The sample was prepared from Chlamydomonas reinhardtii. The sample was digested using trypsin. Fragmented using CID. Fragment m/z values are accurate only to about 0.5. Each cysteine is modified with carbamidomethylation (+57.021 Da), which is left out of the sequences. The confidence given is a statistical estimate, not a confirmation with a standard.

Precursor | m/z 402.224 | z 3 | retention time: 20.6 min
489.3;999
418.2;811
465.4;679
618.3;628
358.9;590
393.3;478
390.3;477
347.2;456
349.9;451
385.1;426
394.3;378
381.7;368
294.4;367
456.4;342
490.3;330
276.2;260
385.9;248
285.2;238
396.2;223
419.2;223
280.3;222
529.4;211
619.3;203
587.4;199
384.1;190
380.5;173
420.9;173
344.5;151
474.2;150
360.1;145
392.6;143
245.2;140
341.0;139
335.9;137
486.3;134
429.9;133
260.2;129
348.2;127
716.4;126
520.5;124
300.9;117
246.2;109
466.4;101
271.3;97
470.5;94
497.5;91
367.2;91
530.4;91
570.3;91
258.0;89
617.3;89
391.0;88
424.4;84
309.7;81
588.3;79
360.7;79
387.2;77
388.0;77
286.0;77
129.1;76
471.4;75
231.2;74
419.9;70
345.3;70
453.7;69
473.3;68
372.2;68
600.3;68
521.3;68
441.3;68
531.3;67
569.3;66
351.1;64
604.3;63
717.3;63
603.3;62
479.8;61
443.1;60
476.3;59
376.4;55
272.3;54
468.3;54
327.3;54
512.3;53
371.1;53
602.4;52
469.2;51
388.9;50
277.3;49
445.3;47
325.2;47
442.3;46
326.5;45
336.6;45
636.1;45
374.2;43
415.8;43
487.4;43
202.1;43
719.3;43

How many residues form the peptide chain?
A total of 11 residues.

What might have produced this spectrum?
FKPLTEAAAEK
Confidence: 99%

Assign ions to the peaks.
129.1 y1-H2O; 245.2 y5++; 276.2 y2 or b2; 294.4 b5++; 309.7 y6++; 345.3 a3; 347.2 y3; 358.9 b6++; 418.2 y4; 419.2 y4 isotope; 420.9 b8-H2O++; 429.9 b8++; 456.4 b9-H2O++ or y9-H2O++; 465.4 y9++ or b9++; 468.3 b4-H2O; 486.3 b4; 487.4 b4 isotope; 489.3 y5; 490.3 y5 isotope; 529.4 y10++; 587.4 b5; 588.3 b5 isotope; 618.3 y6; 619.3 y6 isotope; 716.4 b6; 717.3 b6 isotope; 719.3 y7

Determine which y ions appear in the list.
y3, y4, y5, y6, y7 and y10.

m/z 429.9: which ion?
The signal at m/z 429.9 corresponds to b8++, namely the first 8 residues (FKPLTEAA), charge 2+.